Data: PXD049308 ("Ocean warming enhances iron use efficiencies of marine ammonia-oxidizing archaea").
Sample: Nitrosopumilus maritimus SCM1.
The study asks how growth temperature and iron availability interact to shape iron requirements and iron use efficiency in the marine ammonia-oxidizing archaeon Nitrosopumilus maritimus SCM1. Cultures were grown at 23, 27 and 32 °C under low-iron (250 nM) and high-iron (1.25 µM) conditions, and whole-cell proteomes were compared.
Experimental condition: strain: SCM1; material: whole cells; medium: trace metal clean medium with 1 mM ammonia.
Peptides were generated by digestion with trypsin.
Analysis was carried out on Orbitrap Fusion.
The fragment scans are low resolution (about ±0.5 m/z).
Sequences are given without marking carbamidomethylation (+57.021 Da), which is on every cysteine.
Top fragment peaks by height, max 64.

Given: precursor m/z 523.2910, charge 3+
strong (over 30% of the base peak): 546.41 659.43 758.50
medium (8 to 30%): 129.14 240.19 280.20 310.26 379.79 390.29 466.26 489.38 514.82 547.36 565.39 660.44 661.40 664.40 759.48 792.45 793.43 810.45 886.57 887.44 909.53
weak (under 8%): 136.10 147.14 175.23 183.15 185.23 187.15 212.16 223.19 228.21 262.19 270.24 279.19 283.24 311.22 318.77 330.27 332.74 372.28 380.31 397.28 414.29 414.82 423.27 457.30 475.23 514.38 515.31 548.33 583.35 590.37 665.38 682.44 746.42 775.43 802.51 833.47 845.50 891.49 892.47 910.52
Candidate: EKNPNVQVIGVQSR, secure, 99%
Calculated monoisotopic mass: 1566.8478 Da
Mass error: +2.1 ppm
Backbone bonds with an ion: 9 of 13
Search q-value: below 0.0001
Protein's organism: Nitrosopumilus maritimus
Precursor neutral mass: 1566.851 Da
Stretches of unproven order: E1-N5
Annotated peaks: y1+ at 175.23 | b2-H2O+ at 240.19 | y2+ at 262.19 | y6++ at 330.27 | y7++ at 379.79 | y3+ at 390.29 | y4+ at 489.38 | y5+ at 546.41 | y5+ isotope at 547.36 | b5-H2O+ at 565.39 | b5+ at 583.35 | y6+ at 659.43 | y6+ isotope at 660.44 | b6-H2O+ at 664.40 | b6+ at 682.44 | y7+ at 758.50 | y7+ isotope at 759.48 | b7-H2O+ at 792.45 | b7+ at 810.45 | y8+ at 886.57 | b8-H2O+ at 891.49 | b8+ at 909.53 | b8+ isotope at 910.52